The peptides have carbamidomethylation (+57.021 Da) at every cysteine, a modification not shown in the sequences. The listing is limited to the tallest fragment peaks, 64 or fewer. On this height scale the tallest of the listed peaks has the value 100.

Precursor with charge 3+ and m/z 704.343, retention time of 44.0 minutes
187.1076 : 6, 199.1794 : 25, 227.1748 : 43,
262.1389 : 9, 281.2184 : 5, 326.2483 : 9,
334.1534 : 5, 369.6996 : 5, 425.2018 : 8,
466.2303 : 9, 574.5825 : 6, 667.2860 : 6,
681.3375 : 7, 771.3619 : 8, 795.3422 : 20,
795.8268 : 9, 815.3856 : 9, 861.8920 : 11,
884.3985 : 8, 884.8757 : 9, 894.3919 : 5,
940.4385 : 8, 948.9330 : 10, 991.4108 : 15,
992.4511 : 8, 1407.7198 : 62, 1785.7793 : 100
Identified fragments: y2 +DK at 262.14 | y3 +Y at 425.20 | y7 at 991.41 | y14++ at 795.34 | y16 +PV at 1785.78 | b2 +LI at 227.17 | b3 +V at 326.25 | y16-H2O++ at 884.40 | y16-NH3++ at 884.88 | a2 at 199.18 | int. PVGPD at 466.23
Possible sequences:
1) LIVPVGPDGGSQYM[+15.9949]QQYDK	highly likely
Modifications: oxidation on M14; Elemental formula: C93H143N23O31S; Intensity explained: 60%; Bonds covered: 6 of 18; Residues whose order the peaks leave open: P4-V5, G6-Q12, Y13-Q16, D18-K19

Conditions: Sample species: Drosophila melanogaster. Conditions of this sample: strain: S2 cells; material: nuclear extract; extract: immunoprecipitation eluate. The protease used was trypsin. These spectra were measured on Orbitrap Fusion Lumos.